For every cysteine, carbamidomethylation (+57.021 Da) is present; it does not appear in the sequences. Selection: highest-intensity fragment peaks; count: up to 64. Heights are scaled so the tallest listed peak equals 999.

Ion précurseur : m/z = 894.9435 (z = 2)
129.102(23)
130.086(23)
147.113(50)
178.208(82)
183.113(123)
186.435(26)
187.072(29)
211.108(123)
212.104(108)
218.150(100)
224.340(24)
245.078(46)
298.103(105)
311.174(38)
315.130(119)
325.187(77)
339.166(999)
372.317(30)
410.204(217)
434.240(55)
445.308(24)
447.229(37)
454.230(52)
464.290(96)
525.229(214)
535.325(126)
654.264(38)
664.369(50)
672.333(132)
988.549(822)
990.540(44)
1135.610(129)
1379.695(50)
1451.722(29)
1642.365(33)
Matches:
- [Gln->pyro-Glu]-QVQADEFPNIEAFVAK (0.99)
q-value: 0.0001
Observed mass: 1787.872 Da
Stretches of unproven order: Q1-V2, P8-I10, F13-V14
Peak annotations: 129.10 [y1-H2O]; 130.09 [y1-NH3]; 147.11 [y1]; 183.11 [a2]; 187.07 [int(AD)]; 211.11 [b2]; 212.10 [int(PN)]; 218.15 [y2]; 245.08 [int(DE)]; 311.17 [a3]; 315.13 [int(QAD)]; 325.19 [int(PNI)]; 339.17 [b3]; 410.20 [b4]; 454.23 [int(PNIE)]; 464.29 [y4]; 525.23 [b5]; 535.33 [y5]; 664.37 [y6]; 672.33 [int(PNIEAF)]; 988.55 [y9]; 1135.61 [y10]; 1379.70 [y12]

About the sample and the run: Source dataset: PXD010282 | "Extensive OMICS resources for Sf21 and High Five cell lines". Species listed for the study: Spodoptera frugiperda and Trichoplusia ni. The sample: strain: High Five; material: cells; extract: tryptic peptides, high pH reversed-phase prefractionated; method: MaxQuant Andromeda peak list, HCD FTMS. The enzyme used for digestion was trypsin. The software merged each recognised isotope cluster into one peak at charge 1.